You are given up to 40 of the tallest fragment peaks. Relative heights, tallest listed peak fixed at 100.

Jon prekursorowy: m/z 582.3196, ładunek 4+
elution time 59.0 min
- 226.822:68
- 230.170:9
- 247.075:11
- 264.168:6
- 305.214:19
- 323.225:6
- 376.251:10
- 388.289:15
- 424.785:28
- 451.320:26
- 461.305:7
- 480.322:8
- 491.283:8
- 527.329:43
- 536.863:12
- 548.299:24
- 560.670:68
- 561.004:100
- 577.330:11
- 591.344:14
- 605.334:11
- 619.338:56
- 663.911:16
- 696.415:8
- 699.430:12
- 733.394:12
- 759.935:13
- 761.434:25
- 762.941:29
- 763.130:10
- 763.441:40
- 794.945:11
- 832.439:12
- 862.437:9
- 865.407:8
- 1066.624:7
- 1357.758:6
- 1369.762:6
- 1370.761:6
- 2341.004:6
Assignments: y5 (527.329); y5²⁺ (264.168); y6²⁺ +K(+304.21) (480.322); y7²⁺ +L (536.863); b1 +(+304.21)-A (376.251); b2 +D (491.283); b3 +G (548.299); b4 +A (619.338); b6 +MD (865.407); a4 (591.344); tag ion (305.214)
Suggested sequence: (+304.21)-ADGAMDAGNM(+15.99)LK(+304.21)PALAR
Probability: 0.95
Competing matches: nothing close
PTMs: a TMTpro tag on the N-terminus, oxidation on M10 and a TMTpro tag on K12; Monoisotopic mass: 2325.2430 Da; Precursor mass error: +2.7 ppm; Cleavages seen: 8 of 16

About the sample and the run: Cleaved with trypsin. Measurements were performed with Orbitrap Fusion Lumos as the instrument.